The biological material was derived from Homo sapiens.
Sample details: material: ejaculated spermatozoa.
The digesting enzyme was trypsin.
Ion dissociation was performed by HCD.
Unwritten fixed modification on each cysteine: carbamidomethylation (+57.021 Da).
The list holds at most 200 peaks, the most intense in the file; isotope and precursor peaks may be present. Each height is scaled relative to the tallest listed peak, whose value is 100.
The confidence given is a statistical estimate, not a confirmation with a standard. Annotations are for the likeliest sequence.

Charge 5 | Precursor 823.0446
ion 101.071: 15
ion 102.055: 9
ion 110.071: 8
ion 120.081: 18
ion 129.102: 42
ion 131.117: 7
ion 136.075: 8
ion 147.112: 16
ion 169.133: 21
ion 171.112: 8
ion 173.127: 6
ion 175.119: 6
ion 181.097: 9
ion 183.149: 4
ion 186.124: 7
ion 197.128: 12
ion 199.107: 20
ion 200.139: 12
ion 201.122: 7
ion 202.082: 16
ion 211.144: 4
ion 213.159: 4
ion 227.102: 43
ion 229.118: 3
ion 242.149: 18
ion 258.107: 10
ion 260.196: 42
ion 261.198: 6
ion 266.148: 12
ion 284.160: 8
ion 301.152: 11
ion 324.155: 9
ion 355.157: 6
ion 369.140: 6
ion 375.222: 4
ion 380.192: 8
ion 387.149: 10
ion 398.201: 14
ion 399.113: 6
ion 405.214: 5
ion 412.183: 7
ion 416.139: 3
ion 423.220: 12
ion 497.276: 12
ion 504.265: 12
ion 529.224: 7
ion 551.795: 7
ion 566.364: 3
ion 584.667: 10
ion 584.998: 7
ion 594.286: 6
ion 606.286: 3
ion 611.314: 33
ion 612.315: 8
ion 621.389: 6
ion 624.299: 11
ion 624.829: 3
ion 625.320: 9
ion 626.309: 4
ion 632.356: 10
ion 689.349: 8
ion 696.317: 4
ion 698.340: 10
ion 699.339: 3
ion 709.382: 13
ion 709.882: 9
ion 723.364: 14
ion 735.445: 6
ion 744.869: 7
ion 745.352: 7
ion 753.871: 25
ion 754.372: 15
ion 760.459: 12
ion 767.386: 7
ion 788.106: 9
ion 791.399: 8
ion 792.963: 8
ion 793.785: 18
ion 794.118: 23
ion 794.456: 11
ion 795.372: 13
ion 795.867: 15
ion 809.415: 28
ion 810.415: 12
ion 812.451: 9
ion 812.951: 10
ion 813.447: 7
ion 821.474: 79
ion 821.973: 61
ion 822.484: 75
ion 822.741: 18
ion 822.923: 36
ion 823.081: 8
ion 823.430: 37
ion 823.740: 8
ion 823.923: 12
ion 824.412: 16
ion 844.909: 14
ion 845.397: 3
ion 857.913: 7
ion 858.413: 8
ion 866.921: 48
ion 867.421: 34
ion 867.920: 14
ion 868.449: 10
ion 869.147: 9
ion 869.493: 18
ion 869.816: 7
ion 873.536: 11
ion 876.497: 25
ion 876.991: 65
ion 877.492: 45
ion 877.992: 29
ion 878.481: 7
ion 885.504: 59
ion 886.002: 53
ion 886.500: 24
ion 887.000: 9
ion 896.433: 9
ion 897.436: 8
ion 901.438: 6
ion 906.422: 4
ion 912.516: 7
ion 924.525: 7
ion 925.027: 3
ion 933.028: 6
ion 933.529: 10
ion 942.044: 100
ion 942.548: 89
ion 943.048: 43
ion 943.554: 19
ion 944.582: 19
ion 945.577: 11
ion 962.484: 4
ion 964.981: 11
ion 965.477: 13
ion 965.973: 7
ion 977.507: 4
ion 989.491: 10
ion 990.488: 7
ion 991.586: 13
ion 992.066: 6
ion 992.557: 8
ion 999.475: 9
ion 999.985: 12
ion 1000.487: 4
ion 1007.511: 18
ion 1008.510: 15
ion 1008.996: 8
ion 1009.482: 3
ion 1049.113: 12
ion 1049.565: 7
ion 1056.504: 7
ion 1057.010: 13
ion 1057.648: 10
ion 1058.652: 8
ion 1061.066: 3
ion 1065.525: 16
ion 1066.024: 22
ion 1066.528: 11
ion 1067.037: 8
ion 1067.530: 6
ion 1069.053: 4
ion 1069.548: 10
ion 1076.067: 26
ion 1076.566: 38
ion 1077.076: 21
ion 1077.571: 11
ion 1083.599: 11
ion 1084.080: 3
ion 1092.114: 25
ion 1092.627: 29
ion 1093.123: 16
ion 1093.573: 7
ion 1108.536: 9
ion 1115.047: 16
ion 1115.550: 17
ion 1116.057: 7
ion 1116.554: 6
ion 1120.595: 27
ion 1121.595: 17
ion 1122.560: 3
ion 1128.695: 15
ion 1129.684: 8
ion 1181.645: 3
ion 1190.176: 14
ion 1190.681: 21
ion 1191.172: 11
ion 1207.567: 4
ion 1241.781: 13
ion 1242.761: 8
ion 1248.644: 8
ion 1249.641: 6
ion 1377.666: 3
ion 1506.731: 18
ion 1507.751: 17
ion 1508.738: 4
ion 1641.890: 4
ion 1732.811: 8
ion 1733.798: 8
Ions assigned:
- y1, 147.112
- y2, 260.196
- y3, 375.222
- y4, 504.265
- y5, 632.356
- y6, 760.459
- y7, 873.536
- y8, 944.582
- y9, 1057.648
- y10, 1128.695
- y11, 1241.781
- y11 2+, 621.389
- y13 2+, 735.445
- y14 2+, 792.963
- y16 2+, 885.504
- y17 2+, 942.044
- y18 2+, 991.586
- y20 2+, 1092.114
- y22 2+, 1190.176
- y22 3+, 793.785
- y24 3+, 869.147
- b2, 200.139
- b6, 611.314
- b8, 809.415
- b8 2+, 405.214
- b10, 1007.511
- b11, 1120.595
- b12, 1248.644
- b12 2+, 624.829
- b13 2+, 689.349
- b14, 1506.731
- b14 2+, 753.871
- b16 2+, 866.921
- b18 2+, 964.981
- b20 2+, 1065.525
- b21 2+, 1115.047
- y1-H2O, 129.102
- y15-NH3 2+, 812.951
- y16-H2O 2+, 876.497
- y16-NH3 2+, 876.991
- y17-H2O 2+, 933.028
- y17-NH3 2+, 933.529
- y20-NH3 2+, 1083.599
- b3-H2O 2+, 120.081
- b6-NH3, 594.286
- b8-H2O, 791.399
- b10-H2O, 989.491
- b11-H2O 2+, 551.795
- b14-H2O 2+, 744.869
- b14-NH3 2+, 745.352
- b16-H2O 2+, 857.913
- b16-NH3 2+, 858.413
- b19-NH3 2+, 999.985
- b20-H2O 2+, 1056.504
- b20-NH3 2+, 1057.010
- int. PV-CO, 169.133
- int. PT-CO, 171.112
- int. PT-H2O, 181.097
- int. KG, 186.124
- int. PV, 197.128
- int. PT, 199.107
- int. DI-CO, 201.122
- int. SN, 202.082
- int. VL, 213.159
- int. PE, 227.102
- int. DI, 229.118
- int. IQ, 242.149
- int. EQ, 258.107
- int. PVS-H2O, 266.148
- int. PVS, 284.160
- int. VSN, 301.152
- int. PEP, 324.155
- int. QEE-H2O, 369.140
- int. QEE, 387.149
- int. PVSN, 398.201
- int. GPEQ, 412.183
- int. QGDD, 416.139
- int. PEPV, 423.220
- int. PEPVSN, 624.299
- immonium Q, 101.071
- immonium E, 102.055
- y2 M+1, 261.198
- b6 M+1, 612.315
- b14 2+ M+1, 754.372
- y22 3+ M+1, 794.118
- y22 3+ M+2, 794.456
- b8 M+1, 810.415
- y15-NH3 2+ M+1, 813.447
- b16 2+ M+1, 867.421
- b16 2+ M+2, 867.920
- y16-NH3 2+ M+1, 877.492
- y16-NH3 2+ M+2, 877.992
- y16 2+ M+1, 886.002
- y16 2+ M+2, 886.500
- y16 2+ M+3, 887.000
- y17 2+ M+1, 942.548
- y17 2+ M+2, 943.048
- y17 2+ M+3, 943.554
- y8 M+1, 945.577
- b18 2+ M+1, 965.477
- b18 2+ M+2, 965.973
- b10-H2O M+1, 990.488
- b19-NH3 2+ M+1, 1000.487
- b10 M+1, 1008.510
- y9 M+1, 1058.652
- b20 2+ M+1, 1066.024
- b20 2+ M+2, 1066.528
- b20 2+ M+3, 1067.037
- b21 2+ M+1, 1115.550
- b21 2+ M+2, 1116.057
- b21 2+ M+3, 1116.554
- b11 M+1, 1121.595
- y22 2+ M+1, 1190.681
- b12 M+1, 1249.641
Putative peptide: AKGPEQPTPTIQEEPEPVSNVLQGDDILALAIKKEDLK (near certain, 99%)
Precursor mass error: +3.2 ppm
Matched intensity: 66%
Organism: Homo sapiens
Precursor neutral mass: 4110.187 Da